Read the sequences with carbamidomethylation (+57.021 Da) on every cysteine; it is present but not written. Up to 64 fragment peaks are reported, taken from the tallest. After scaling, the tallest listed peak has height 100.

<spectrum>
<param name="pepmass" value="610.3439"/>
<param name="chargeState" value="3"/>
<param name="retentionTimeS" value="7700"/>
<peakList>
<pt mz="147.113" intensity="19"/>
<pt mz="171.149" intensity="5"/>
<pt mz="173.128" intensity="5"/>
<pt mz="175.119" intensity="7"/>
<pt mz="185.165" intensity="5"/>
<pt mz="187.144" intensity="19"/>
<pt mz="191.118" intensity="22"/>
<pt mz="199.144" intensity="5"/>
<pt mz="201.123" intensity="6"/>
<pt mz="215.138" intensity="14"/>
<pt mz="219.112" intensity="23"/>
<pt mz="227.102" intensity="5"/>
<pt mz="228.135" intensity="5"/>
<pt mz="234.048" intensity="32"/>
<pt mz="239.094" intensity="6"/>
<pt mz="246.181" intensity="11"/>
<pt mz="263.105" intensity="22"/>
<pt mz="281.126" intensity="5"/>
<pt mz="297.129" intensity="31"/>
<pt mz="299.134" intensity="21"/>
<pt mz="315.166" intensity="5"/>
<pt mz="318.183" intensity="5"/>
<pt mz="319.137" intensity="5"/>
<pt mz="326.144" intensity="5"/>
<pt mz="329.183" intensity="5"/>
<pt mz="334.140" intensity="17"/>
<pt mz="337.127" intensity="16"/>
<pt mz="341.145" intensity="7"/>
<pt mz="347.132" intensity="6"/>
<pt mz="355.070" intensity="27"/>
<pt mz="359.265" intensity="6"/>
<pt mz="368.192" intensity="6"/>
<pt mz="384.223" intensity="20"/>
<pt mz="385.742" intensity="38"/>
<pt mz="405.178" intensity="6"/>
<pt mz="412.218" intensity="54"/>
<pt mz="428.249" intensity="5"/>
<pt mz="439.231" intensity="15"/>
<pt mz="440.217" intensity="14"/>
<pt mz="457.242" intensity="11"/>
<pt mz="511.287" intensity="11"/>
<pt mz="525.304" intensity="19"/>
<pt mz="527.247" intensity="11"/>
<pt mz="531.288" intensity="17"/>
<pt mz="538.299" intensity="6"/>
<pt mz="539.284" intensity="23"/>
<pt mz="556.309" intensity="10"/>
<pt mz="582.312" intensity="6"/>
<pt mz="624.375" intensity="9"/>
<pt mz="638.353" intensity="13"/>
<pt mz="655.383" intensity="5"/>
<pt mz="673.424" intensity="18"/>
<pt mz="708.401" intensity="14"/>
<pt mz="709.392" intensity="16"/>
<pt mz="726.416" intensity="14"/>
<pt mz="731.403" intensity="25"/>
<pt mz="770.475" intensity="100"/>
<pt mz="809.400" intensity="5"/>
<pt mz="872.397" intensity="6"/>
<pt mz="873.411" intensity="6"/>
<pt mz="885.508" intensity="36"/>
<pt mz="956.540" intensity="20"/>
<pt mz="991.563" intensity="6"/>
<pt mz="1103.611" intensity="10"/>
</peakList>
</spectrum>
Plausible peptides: {"AGNTLVVAFADPSNIIVK": "high, 99%"}
Modified residues: none | Chemical formula: C83H137N21O25 | Theoretical neutral mass: 1828.0094 Da | Precursor error: +0.2 ppm | Matched intensity: 69% | Neutral mass: 1828.010 Da | Order taken from the database: A1-L5, S13-I15
Peak labels: y1 (147.113), int VV-28 (171.149), int TL-28 (187.144), int AF-28 (191.118), int VV (199.144), int TL (215.138), int AF (219.112), int NI (228.135), y2 (246.181), int PSN-18 (281.126), int PSN (299.134), int SNI (315.166), int VAF (318.183), b4-18 (326.144), int NTL (329.183), int FAD (334.140), y3 (359.265), y7(2+) (385.742), int AFAD (405.178), int PSNI (412.218), int NTLV (428.249), b5-18 (439.231), b5-17 (440.217), b5 (457.242), int PSNII (525.304), b6-18 (538.299), b6-17 (539.284), b6 (556.309), int PSNIIV (624.375), b7-17 (638.353), b7 (655.383), y6 (673.424), b8-18 (708.401), b8-17 (709.392), b8 (726.416), y7 (770.475), y8 (885.508), y9 (956.540), y10 (1103.611)

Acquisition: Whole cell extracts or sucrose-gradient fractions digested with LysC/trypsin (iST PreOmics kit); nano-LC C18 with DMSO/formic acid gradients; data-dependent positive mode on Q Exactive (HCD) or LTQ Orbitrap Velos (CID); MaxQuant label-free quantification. Protein cleavage by trypsin. Ion dissociation was performed by HCD.